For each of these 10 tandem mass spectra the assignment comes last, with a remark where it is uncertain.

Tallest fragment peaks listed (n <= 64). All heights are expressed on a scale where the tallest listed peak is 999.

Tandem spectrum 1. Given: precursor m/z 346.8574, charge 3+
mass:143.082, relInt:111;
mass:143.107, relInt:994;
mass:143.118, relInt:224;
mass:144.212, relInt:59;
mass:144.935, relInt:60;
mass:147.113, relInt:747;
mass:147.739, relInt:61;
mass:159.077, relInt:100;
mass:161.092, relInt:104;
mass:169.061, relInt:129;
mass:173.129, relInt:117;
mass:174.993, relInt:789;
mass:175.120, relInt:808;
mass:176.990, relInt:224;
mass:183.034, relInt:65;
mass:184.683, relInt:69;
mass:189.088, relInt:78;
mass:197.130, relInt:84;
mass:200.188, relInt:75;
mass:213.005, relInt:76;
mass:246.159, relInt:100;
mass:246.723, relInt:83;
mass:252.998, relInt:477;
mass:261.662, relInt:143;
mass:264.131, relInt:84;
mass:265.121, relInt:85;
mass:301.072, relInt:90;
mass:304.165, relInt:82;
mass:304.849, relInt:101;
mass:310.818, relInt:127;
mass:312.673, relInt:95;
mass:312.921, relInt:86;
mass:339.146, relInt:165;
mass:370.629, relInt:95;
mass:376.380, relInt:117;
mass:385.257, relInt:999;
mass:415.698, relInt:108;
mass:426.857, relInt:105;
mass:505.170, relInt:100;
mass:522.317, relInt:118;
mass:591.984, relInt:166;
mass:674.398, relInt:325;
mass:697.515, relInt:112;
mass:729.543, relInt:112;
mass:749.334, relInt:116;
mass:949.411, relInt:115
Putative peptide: unknown

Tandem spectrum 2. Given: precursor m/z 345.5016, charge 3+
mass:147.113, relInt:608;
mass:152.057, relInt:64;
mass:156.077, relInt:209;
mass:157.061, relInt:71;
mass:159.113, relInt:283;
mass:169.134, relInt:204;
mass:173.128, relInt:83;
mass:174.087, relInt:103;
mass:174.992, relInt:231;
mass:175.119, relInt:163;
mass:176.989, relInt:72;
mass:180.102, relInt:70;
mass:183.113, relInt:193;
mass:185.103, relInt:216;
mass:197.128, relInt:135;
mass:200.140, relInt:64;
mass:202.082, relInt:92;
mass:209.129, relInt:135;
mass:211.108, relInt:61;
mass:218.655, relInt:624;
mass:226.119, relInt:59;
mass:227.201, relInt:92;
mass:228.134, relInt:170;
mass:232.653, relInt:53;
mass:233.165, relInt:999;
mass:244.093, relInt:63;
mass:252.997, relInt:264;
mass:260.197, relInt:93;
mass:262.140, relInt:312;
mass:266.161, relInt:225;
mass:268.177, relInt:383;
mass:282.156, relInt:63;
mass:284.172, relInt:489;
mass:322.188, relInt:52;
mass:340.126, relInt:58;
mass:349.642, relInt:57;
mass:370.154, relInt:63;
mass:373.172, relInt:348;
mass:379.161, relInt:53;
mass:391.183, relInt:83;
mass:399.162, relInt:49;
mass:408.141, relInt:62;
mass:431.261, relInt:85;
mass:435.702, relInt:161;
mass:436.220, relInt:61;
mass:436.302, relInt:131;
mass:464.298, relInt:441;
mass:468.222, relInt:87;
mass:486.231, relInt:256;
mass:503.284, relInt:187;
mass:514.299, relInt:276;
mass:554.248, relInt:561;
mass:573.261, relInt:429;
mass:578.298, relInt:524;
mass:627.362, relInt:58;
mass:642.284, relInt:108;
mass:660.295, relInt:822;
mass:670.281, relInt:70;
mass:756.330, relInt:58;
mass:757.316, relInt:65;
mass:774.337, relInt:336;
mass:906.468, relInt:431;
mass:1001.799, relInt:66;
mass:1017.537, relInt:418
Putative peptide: FLNSSSDHK - 0.99
Molecular formula: C44H67N13O16 | From protein: Activating signal cointegrator 1 complex subunit 3 (Ascc3, E9PZJ8) | Position in protein: 294-302 | Organism: Mus musculus
Marked peaks: {"y1": 147.113, "a2": 233.165, "y2-H2O": 266.161, "y2": 284.172, "SDH internal": 340.126, "y7-NH3++": 379.161, "y8-NH3++": 435.702, "y4-H2O": 468.222, "y4": 486.231, "y5": 573.261, "y6-H2O": 642.284, "y6": 660.295, "y7-H2O": 756.330, "y7-NH3": 757.316, "y7": 774.337}

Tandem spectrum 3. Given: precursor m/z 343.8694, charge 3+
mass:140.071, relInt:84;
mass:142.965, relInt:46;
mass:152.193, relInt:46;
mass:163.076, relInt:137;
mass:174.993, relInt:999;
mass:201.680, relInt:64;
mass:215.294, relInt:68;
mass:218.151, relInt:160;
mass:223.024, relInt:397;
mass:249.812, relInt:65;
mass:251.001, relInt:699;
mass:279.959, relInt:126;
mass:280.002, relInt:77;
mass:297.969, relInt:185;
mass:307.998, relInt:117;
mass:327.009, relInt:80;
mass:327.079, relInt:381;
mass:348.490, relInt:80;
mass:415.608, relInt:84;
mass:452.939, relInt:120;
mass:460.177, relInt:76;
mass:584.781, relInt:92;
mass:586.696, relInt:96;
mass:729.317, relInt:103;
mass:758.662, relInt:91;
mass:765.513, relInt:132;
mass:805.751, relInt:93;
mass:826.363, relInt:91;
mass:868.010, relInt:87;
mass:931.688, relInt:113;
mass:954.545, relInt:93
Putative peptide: no confident match

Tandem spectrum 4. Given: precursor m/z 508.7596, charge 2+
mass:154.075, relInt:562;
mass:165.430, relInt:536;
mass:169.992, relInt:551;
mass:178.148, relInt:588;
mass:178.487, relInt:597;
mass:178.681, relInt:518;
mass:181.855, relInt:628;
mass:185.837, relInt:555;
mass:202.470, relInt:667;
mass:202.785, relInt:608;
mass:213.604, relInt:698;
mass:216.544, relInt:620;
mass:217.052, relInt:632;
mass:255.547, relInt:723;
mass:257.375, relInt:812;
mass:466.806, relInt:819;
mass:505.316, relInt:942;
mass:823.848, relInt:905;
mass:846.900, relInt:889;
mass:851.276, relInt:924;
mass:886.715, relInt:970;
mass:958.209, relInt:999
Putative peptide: unknown

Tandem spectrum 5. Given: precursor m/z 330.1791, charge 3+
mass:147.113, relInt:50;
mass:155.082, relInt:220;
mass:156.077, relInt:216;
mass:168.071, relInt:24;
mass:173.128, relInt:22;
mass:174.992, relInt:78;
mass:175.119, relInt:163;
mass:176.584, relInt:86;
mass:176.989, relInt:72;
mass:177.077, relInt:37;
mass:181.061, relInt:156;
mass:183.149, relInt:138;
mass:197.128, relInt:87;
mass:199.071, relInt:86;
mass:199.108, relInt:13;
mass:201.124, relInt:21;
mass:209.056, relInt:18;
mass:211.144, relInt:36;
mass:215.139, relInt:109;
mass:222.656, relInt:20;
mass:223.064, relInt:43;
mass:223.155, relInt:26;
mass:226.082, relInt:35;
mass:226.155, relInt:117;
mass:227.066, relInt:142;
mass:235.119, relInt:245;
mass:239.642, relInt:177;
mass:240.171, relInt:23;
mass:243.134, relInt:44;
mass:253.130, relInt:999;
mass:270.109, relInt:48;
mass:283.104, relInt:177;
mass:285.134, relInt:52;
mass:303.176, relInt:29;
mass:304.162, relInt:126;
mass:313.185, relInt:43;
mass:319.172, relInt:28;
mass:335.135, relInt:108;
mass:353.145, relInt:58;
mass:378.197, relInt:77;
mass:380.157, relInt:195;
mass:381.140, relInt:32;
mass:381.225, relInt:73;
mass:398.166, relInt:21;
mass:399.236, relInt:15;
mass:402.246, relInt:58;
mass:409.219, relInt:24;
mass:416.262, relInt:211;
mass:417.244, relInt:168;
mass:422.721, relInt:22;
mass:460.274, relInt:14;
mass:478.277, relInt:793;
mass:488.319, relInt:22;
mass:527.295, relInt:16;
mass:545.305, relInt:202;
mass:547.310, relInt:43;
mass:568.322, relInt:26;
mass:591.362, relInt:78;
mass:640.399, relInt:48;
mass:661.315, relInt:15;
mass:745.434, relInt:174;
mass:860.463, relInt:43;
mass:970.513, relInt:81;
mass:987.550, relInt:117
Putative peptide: no confident match

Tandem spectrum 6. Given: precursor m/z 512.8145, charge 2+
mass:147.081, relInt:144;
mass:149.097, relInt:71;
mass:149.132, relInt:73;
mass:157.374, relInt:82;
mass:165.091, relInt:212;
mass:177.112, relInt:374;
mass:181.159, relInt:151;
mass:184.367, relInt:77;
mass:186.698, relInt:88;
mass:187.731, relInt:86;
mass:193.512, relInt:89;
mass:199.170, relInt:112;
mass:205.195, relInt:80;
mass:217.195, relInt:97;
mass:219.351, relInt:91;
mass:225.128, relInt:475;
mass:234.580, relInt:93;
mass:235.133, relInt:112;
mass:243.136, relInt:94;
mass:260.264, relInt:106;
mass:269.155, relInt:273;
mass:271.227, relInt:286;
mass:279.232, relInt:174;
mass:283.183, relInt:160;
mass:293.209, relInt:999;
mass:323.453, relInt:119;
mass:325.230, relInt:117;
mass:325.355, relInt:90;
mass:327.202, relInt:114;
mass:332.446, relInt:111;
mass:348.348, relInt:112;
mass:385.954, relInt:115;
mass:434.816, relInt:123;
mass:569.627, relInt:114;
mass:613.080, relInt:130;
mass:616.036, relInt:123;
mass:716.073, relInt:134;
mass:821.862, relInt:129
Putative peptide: not identified

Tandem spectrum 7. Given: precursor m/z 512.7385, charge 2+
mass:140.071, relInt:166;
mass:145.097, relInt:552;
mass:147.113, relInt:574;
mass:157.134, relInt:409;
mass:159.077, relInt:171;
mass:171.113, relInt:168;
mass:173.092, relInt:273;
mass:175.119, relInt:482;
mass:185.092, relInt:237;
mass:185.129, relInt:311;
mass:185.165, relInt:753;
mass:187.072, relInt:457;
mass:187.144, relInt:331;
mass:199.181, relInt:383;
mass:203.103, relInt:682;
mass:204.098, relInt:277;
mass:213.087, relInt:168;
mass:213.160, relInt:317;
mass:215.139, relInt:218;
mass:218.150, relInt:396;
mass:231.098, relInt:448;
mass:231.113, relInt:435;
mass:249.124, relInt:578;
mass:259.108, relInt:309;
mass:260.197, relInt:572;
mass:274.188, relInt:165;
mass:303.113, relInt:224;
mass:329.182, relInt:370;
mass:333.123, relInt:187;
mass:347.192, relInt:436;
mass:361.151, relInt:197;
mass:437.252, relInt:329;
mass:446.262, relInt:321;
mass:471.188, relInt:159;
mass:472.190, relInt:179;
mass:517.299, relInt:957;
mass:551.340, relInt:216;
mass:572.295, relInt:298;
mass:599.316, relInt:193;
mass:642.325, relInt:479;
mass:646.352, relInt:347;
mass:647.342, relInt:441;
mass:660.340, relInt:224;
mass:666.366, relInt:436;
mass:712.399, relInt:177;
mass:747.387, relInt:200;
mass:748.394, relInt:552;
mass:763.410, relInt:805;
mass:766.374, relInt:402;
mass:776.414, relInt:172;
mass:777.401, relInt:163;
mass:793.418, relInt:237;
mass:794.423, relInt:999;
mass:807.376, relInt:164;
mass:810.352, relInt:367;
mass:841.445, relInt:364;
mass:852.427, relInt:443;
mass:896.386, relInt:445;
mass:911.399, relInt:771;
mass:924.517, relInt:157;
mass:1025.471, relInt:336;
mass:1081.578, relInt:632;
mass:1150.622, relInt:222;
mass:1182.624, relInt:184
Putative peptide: unknown

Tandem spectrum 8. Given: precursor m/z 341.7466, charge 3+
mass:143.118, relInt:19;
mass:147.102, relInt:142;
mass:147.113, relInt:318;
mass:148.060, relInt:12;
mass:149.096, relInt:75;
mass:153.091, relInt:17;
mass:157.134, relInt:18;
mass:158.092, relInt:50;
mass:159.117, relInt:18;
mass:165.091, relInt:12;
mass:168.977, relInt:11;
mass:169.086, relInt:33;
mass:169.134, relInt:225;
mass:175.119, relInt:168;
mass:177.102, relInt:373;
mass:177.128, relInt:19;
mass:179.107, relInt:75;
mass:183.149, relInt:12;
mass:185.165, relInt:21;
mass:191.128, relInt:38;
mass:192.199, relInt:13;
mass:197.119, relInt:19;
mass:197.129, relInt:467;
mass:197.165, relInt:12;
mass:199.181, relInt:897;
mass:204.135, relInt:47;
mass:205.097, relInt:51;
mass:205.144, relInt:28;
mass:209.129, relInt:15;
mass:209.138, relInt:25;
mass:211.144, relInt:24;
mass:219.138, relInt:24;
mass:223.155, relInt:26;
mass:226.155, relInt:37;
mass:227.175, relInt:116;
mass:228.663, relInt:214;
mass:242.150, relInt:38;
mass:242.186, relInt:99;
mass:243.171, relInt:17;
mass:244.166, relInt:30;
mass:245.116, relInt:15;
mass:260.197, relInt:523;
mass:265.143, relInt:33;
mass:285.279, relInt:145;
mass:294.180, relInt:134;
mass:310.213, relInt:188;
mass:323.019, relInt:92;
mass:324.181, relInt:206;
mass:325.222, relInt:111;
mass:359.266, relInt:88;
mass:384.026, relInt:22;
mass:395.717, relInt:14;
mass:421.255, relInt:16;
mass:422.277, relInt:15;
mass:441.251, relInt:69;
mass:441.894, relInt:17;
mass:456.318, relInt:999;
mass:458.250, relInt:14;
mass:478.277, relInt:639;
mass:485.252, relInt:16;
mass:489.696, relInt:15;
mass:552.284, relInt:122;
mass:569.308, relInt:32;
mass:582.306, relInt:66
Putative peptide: no reliable match

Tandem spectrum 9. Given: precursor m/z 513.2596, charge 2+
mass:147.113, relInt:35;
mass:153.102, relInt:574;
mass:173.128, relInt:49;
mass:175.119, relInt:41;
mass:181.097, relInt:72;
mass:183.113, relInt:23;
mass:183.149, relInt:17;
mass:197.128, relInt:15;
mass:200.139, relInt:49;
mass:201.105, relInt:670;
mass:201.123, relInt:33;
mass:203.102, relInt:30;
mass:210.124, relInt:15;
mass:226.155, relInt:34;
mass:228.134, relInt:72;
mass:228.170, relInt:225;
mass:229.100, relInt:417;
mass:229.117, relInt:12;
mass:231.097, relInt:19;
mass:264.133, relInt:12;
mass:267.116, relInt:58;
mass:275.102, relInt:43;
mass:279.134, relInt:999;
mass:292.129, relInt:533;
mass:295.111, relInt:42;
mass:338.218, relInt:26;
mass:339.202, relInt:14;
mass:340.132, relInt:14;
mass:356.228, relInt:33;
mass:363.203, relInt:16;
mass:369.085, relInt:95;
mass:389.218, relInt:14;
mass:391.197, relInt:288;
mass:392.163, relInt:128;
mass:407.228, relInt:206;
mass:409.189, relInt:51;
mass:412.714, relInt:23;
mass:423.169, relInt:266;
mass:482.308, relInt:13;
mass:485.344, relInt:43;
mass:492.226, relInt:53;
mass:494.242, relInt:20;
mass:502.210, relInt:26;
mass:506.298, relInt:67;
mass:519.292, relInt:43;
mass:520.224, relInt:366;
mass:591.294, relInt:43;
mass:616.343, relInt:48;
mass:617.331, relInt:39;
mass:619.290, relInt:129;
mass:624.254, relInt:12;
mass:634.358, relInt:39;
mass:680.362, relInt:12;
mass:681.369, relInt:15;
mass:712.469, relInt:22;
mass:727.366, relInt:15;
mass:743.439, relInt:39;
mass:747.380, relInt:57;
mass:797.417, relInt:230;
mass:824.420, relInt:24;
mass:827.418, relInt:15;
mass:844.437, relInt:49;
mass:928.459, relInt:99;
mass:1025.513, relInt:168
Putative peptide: no peptide assigned

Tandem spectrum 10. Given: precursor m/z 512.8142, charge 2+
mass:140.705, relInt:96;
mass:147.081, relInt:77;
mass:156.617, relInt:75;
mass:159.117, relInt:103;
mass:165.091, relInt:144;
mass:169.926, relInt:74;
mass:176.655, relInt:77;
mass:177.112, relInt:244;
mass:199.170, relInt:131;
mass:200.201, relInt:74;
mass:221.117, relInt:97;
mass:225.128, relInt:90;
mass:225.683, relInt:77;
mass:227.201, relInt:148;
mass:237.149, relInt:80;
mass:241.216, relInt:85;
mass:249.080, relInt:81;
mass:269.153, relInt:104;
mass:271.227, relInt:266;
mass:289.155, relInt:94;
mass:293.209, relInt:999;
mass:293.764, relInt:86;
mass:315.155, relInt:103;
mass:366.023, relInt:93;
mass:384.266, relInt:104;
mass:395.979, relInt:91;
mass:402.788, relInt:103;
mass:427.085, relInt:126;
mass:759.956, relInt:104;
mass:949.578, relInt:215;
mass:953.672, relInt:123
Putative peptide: none found

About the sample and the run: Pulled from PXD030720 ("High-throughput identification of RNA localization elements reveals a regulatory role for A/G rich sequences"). The origin of the sample is Mus musculus. The study identifies RNA sequence elements in mouse 3′ UTRs that direct transcripts to neurites, using a massively parallel reporter assay in neuronal cell lines. Proteins binding the identified localization elements were found by pull-down with desthiobiotinylated RNA probes from lysates of differentiated CAD or N2a cells, followed by LC-MS/MS. Proteolysis was carried out with trypsin. Spectrometer: Q Exactive HF. These are deconvoluted peaks, so an ion of higher charge, the precursor included, can appear at its 1+ m/z.